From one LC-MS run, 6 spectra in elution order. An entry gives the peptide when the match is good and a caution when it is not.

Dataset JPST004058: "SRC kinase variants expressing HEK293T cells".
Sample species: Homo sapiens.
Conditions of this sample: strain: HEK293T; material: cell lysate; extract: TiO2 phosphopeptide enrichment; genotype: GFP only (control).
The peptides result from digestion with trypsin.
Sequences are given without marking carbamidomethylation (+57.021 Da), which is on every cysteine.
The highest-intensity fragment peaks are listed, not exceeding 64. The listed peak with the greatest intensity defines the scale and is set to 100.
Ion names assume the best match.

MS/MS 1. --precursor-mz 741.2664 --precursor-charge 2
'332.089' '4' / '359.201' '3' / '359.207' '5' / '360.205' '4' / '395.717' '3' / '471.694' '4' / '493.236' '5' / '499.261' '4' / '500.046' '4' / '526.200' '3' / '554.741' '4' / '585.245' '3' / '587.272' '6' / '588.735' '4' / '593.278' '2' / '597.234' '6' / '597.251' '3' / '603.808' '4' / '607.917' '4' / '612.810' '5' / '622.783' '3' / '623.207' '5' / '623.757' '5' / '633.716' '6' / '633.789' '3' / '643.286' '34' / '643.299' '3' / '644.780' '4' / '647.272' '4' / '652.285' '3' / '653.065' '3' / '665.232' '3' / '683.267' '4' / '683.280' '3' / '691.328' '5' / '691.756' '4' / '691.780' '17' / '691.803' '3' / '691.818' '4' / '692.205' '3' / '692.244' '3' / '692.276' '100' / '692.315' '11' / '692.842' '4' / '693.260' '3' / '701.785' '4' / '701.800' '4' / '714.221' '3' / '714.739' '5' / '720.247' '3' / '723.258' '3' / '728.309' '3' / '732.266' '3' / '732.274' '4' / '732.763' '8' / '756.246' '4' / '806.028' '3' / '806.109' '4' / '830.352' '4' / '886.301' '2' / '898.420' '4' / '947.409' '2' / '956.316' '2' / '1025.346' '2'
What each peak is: 692.276 (precursor-H3PO4++); 633.716 (y10++); 597.234 (y5); 499.261 (y5-H3PO4); 756.246 (b6); 359.201 (y3); 526.200 (y4); 1025.346 (b9-H3PO4); 956.316 (b8)
Match: SQGCS(ph)REAS(ph)PSR (leaning); S(ph)QGCSREAS(ph)PSR (doubtful)

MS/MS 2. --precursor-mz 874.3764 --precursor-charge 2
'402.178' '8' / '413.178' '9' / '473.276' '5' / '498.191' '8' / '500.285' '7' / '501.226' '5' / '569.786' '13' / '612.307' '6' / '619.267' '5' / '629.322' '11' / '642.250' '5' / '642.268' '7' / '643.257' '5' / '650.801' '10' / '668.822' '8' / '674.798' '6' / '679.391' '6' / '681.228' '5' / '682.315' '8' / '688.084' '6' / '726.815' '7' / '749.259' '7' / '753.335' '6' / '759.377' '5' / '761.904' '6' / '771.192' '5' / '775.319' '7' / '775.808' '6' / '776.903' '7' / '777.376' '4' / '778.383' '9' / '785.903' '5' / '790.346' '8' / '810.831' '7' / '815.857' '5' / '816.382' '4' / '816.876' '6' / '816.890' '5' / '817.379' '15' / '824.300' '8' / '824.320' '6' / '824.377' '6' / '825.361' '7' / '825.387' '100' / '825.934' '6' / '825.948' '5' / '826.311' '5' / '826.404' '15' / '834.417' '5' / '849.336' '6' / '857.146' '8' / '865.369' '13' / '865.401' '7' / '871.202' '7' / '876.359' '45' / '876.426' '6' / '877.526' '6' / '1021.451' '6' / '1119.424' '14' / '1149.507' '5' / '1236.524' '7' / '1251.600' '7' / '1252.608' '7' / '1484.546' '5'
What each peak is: 825.387 (precursor-H3PO4++); 1119.424 (y10); 865.369 (precursor-H2O++); 629.322 (b6); 1236.524 (y12-H3PO4); 775.319 (y14++); 612.307 (b6-NH3); 1021.451 (y10-H3PO4); 1149.507 (y11-H3PO4); 642.250 (y6)
Match: VVSQSQPGS(ph)RSSS(ph)PGK (doubtful); VVSQSQPGS(ph)RSS(ph)SPGK (doubtful); VVSQSQPGS(ph)RS(ph)SSPGK (doubtful); VVSQSQPGSRS(ph)SS(ph)PGK (doubtful)

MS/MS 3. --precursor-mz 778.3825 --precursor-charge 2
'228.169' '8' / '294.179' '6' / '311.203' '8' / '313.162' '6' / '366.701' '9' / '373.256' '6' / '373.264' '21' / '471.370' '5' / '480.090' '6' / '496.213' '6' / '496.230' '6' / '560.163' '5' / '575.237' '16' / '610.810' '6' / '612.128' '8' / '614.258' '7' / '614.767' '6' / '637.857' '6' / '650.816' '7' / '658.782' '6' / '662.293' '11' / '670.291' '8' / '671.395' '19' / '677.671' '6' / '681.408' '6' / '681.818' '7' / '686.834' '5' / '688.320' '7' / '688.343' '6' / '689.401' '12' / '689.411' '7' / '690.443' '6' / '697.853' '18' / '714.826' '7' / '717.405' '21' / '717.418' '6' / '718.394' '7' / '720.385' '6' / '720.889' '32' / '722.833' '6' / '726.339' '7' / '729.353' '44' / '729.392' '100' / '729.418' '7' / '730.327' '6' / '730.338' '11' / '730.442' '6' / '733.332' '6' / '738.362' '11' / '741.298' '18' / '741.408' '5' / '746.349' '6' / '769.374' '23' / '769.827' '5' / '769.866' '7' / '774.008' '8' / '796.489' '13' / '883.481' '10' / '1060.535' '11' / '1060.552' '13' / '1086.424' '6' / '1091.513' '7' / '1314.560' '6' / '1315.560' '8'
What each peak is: 729.392 (precursor-H3PO4++); 769.374 (precursor-H2O++); 796.489 (y7); 1060.552 (y9); 662.293 (b6-H3PO4); 311.203 (b3-H2O); 1315.560 (y11 isotope); 769.866 (precursor-NH3++); 496.213 (b4); 1314.560 (y11)
Match: IKSS(ph)PS(ph)PEVVKPK (tentative); IKS(ph)SPS(ph)PEVVKPK (doubtful)

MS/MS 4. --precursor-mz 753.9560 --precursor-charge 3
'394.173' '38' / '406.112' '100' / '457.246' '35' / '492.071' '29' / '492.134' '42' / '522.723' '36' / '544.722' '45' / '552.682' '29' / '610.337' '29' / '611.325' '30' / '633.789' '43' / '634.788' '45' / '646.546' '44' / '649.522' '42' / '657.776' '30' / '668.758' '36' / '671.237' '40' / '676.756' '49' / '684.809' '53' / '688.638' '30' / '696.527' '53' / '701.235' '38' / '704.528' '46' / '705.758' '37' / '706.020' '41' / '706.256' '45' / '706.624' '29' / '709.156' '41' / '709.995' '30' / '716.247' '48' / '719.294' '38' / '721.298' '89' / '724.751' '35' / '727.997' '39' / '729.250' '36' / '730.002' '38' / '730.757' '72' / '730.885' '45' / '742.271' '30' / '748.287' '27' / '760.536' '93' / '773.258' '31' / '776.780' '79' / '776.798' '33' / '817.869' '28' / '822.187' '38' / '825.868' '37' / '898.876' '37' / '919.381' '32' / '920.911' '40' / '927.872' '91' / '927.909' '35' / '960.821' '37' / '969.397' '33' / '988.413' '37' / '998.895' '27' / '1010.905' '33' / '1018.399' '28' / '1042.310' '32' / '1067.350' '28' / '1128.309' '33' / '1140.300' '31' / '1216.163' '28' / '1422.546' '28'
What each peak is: 406.112 (b3); 927.872 (y17++); 721.298 (precursor-H3PO4+++); 776.780 (b14-H3PO4++); 544.722 (y10++); 969.397 (y18-H3PO4++); 919.381 (y17-NH3++); 742.271 (b13++); 610.337 (y6); 1018.399 (y18++); 1422.546 (y13); 1067.350 (b9-H2O); 748.287 (precursor-NH3+++)
Match: SHT(ph)PSFTSCSSSHS(ph)PPGPSR (tentative); S(ph)HTPSFTSCSSSHS(ph)PPGPSR (doubtful); SHTPSFTSCSSS(ph)HS(ph)PPGPSR (doubtful); SHTPS(ph)FTSCSSSHS(ph)PPGPSR (doubtful)

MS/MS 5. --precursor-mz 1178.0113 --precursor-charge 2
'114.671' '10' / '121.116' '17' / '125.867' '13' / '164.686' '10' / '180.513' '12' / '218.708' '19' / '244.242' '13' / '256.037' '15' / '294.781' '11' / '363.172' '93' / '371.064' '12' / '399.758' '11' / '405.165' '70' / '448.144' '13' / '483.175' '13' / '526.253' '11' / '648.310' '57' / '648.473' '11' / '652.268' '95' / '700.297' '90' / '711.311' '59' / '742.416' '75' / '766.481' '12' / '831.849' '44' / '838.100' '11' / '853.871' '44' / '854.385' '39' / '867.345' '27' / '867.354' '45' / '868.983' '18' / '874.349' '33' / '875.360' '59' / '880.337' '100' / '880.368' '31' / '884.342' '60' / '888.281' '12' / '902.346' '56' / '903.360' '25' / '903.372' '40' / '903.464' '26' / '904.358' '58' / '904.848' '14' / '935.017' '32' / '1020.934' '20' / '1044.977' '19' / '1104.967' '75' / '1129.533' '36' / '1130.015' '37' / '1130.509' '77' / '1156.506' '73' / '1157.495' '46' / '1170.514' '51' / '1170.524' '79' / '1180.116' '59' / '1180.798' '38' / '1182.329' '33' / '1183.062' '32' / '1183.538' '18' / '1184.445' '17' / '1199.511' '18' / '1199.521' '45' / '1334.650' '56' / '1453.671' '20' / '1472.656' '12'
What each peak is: 652.268 (b6); 363.172 (b3); 742.416 (y7-H3PO4); 1156.506 (y10); 884.342 (b8-H2O); 902.346 (b8); 1199.521 (b11); 1453.671 (y13)
Match: FQSDSSSYPTVDSNSLLGQS(ph)R (leaning); FQSDSSSYPTVDSNS(ph)LLGQSR (doubtful); FQSDSSSYPTVDS(ph)NSLLGQSR (doubtful)

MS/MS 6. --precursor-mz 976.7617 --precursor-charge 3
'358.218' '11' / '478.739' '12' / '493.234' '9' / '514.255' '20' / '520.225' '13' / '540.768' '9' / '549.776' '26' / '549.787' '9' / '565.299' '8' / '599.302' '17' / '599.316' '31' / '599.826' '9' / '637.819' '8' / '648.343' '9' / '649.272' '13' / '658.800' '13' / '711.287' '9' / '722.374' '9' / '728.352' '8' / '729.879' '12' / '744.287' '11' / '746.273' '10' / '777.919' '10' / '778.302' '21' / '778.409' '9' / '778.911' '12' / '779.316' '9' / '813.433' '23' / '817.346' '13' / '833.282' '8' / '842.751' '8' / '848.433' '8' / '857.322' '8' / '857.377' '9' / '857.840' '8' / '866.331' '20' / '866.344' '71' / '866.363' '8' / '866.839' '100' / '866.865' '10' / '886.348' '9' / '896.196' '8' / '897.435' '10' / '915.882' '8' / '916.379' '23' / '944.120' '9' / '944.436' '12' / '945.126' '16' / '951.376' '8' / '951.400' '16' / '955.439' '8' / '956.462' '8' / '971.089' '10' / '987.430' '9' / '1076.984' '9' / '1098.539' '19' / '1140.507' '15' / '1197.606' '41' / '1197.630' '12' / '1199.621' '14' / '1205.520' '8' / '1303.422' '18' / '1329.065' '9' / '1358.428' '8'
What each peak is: 1197.606 (b11); 599.316 (b5); 549.776 (b10++); 813.433 (b15++); 778.302 (y6); 866.331 (y14++); 514.255 (b9++); 1098.539 (b10); 1303.422 (y10); 1140.507 (b20++); 817.346 (y14-H3PO4++); 649.272 (y5); 520.225 (y4); 478.739 (b8++); 744.287 (y12++); 777.919 (b14++); 866.865 (y15-H3PO4++); 971.089 (precursor-NH3+++); 540.768 (b10-H2O++); 944.120 (precursor-H3PO4+++); 728.352 (b6); 857.322 (y14-H2O++); 951.376 (y16++); 956.462 (b8); 915.882 (y15++)
Match: IRAEEEDLAAVPFLAS(ph)DNEEEEDEK (confident)
Monoisotopic mass: 2927.2597 Da
Precursor mass error: +1.2 ppm
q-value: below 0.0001